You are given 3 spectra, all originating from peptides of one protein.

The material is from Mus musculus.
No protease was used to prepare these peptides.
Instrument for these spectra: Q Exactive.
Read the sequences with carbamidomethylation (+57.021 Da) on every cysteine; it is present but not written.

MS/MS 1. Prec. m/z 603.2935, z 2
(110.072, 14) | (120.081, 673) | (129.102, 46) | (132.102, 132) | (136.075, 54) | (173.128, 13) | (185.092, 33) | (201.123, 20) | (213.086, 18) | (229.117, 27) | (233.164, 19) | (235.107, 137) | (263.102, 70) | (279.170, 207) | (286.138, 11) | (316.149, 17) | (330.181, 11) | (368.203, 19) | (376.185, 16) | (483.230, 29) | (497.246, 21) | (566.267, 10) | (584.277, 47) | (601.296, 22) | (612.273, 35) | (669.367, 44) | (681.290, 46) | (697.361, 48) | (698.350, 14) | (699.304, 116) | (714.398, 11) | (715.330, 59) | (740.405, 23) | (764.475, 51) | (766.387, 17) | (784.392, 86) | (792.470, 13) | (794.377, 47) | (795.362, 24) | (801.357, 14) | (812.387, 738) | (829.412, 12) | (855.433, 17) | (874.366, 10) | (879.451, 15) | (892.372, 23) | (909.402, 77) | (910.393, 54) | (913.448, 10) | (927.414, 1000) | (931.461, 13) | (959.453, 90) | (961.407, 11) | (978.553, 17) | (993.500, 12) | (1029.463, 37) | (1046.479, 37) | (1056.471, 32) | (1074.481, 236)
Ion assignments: immonium F at 120.081, y1 at 132.102, internal SL-CO at 173.128, a2 at 185.092, internal SL at 201.123, b2 at 213.086, internal LD at 229.117, internal DF-CO at 235.107, internal DF at 263.102, y2 at 279.170, internal SLD at 316.149, internal PNR at 368.203, y3-H2O at 376.185, b4 at 483.230, internal PNRE at 497.246, a5 at 584.277, b5 at 612.273, b6-H2O at 681.290, internal PNRESL at 697.361, b6 at 699.304, a7 at 784.392, b7-H2O at 794.377, b7-NH3 at 795.362, b7 at 812.387, y7 at 879.451, b8-H2O at 909.402, b8-NH3 at 910.393, b8 at 927.414, y8 at 993.500, b9-H2O at 1056.471, b9 at 1074.481
Candidate: DPNRESLDFL (99%)

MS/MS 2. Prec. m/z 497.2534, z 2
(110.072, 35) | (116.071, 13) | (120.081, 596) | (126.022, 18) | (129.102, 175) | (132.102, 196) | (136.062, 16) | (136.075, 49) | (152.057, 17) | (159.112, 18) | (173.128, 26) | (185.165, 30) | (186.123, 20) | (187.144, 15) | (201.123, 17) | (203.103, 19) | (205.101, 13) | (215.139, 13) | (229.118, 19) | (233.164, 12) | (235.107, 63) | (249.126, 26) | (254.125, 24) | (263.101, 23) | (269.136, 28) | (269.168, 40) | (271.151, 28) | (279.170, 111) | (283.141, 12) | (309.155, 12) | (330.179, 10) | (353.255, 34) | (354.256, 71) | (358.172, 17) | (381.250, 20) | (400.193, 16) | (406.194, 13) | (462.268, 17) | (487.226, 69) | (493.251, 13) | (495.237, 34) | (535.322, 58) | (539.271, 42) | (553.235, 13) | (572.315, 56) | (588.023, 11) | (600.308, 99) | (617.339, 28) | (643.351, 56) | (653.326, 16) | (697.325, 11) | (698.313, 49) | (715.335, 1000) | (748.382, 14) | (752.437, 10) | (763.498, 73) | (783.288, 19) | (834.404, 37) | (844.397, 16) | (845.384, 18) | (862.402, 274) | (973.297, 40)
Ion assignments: immonium F at 120.081, y1 at 132.102, internal SL-CO at 173.128, internal SL at 201.123, internal LD at 229.118, internal DF-CO at 235.107, b2-NH3 at 254.125, internal DF at 263.101, b2 at 271.151, y2 at 279.170, b6++ at 358.172, b3 at 400.193, b4 at 487.226, a5 at 572.315, b5 at 600.308, b6-H2O at 697.325, b6-NH3 at 698.313, b6 at 715.335, a7 at 834.404, b7-H2O at 844.397, b7-NH3 at 845.384, b7 at 862.402
Candidate: NRESLDFL (99%)

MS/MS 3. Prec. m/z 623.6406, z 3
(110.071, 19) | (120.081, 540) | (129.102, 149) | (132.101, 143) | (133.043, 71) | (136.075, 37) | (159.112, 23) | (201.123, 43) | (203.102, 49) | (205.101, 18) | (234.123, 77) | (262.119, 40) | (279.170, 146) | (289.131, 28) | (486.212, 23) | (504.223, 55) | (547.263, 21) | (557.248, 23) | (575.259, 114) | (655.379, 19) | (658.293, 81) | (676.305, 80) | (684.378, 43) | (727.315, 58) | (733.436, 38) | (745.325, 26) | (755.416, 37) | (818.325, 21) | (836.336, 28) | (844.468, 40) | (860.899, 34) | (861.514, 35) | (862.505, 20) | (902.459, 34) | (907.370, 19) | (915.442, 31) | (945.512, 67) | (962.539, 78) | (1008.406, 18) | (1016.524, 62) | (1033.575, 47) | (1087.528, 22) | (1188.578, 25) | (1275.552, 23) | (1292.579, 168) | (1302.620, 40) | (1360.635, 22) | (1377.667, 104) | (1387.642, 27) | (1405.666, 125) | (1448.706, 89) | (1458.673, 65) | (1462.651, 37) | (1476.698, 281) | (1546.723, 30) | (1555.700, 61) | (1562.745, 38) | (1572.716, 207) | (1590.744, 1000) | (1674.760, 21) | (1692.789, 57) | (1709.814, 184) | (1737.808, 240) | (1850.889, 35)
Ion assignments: immonium F at 120.081, y1 at 132.101, immonium C(cam) at 133.043, internal NF-CO at 234.123, internal NF at 262.119, y2 at 279.170, b2 at 289.131, b4-H2O at 486.212, b4 at 504.223, a5 at 547.263, b5-H2O at 557.248, b5 at 575.259, b6-H2O at 658.293, b6 at 676.305, y6 at 733.436, b7-H2O at 818.325, b7 at 836.336, y7-NH3 at 844.468, b15-NH3++ at 860.899, b8 at 907.370, y8-NH3 at 945.512, y8 at 962.539, y9 at 1033.575, b11-NH3 at 1275.552, b11 at 1292.579, a12 at 1377.667, b12-H2O at 1387.642, b12 at 1405.666, a13 at 1448.706, b13 at 1476.698, a14 at 1562.745, b14 at 1590.744, a15 at 1709.814, b15 at 1737.808
Candidate: KCNTATCATQRLANFL (99%)

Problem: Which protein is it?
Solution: Islet amyloid polypeptide (Iapp, P12968).

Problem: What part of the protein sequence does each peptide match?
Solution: KCNTATCATQRLANFL (38-53), DPNRESLDFL (82-91), NRESLDFL (84-91).

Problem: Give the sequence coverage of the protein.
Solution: 26 of 93 residues, which is 28%.